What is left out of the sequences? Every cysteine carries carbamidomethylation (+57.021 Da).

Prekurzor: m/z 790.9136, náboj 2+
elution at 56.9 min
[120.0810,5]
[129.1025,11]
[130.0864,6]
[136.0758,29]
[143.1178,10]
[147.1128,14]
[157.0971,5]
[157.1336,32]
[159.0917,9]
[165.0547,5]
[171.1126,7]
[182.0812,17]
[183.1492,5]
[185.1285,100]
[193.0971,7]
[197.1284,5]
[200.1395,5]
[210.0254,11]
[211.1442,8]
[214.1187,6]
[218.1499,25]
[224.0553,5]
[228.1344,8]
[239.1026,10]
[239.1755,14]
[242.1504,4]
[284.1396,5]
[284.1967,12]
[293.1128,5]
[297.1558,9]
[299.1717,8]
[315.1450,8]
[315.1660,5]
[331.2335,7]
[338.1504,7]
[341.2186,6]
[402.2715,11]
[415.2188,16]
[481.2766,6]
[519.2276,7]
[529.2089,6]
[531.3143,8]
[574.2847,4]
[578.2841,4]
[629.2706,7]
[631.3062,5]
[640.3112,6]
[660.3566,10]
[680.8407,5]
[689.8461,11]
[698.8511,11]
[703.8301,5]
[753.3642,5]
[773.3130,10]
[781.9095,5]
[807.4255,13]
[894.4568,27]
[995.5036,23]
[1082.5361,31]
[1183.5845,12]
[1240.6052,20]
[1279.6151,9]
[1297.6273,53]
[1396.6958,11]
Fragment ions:
147.1128 → y1 +K
218.1499 → y2 +A
331.2335 → y3 +I
402.2715 → y4 +A
531.3143 → y5 +E
660.3566 → y6 +E
807.4255 → y7 +F
894.4568 → y8 +S
995.5036 → y9 +T
1082.5361 → y10 +S
1183.5845 → y11 +T
1240.6052 → y12 +G
1297.6273 → y13 +G
1396.6958 → y14 +V
698.8511 → y14++
185.1285 → b2 +LA
284.1967 → b3 +V
341.2186 → b4 +G
129.1025 → y1-H2O
130.0864 → y1-NH3
200.1395 → y2-H2O
1279.6151 → y13-H2O
640.3112 → y13-H2O++
689.8461 → y14-H2O++
481.2766 → b6-H2O
157.1336 → a2
781.9095 → precursor-H2O++
143.1178 → internal-AV-CO
157.0971 → internal-VG
171.1126 → internal-AV
214.1187 → internal-VGG
228.1344 → internal-AVG
315.1660 → internal-VGGT
120.0810 → immonium F
Best match: LAVGGTSTSFEEAIAK [0.99]
PTMs: none
Formula: C69H113N17O25
Precursor error: +2.1 ppm
Matched intensity: 68%
Bonds covered: 14 of 15
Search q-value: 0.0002
Source protein: Aspartyl aminopeptidase (PLOB_00041090, A0ABN8PBB5)
Protein positions: 337-352
Organism: Porites lobata
Measured neutral mass: 1579.813 Da

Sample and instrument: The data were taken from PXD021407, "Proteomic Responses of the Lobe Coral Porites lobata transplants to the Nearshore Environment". Organism(s): Porites lobata. Experimental condition: material: coral fragment; extract: host S9 post-mitochondrial protein fraction, tryptic digest. The digestion used trypsin. MS/MS on Q Exactive, fragmentation by HCD.